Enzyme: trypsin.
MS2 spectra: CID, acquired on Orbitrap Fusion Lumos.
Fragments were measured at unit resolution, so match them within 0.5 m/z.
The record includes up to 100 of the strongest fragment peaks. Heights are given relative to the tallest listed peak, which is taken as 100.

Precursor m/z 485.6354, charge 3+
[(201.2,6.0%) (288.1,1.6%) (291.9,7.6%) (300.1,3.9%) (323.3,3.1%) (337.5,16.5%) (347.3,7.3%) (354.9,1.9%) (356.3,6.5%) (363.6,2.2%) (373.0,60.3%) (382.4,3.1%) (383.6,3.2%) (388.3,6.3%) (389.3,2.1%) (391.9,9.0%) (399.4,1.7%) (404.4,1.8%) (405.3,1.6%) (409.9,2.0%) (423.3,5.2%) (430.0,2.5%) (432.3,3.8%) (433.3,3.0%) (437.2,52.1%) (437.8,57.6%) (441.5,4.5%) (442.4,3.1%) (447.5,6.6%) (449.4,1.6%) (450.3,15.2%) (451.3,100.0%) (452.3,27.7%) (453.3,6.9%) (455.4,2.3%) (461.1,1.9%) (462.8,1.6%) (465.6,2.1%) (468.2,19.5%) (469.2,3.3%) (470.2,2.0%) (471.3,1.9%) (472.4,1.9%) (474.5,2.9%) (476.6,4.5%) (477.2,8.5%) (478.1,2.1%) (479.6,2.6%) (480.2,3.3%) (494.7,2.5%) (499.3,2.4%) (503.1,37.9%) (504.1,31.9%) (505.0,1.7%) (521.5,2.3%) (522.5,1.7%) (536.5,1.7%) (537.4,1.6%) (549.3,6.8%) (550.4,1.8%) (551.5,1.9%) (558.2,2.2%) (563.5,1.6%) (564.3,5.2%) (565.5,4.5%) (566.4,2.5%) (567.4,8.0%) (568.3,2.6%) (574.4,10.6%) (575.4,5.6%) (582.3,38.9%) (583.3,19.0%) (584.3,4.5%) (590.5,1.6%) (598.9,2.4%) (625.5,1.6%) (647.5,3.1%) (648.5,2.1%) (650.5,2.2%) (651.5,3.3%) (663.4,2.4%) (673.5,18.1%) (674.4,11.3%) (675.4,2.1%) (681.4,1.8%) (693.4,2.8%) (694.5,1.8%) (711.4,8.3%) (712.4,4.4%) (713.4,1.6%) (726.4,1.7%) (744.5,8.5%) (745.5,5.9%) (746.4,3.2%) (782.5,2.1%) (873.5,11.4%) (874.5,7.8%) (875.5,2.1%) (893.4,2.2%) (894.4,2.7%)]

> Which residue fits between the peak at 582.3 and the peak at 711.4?
The spacing comes out at 129.1. That corresponds to glutamate (E), residue mass 129.0.

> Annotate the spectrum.
| m/z | ion |
|---|---|
| 451.3 | y(1) |
| 373.0 | b(5)++ |
| 437.2 | b(6)++ |
| 582.3 | y(2) |
| 503.1 | b(7)++ |
| 452.3 | y(1) isotope |
| 583.3 | y(2) isotope |
| 673.5 | b(4) |
| 337.5 | b(4)++ |
| 873.5 | b(6) |
| 574.4 | b(3) |
| 391.9 | y(4)++ |
| 744.5 | b(5) |
| 711.4 | y(3) |
| 874.5 | b(6) isotope |
| 564.3 | y(2)-H2O |
| 712.4 | y(3) isotope |
| 693.4 | y(3)-H2O |
| 782.5 | y(4) |

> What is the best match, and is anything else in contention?
[TMTpro]-AVVVAEMK[TMTpro]
ID confidence: 99%

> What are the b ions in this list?
b3, b4, b5, b6 and b7.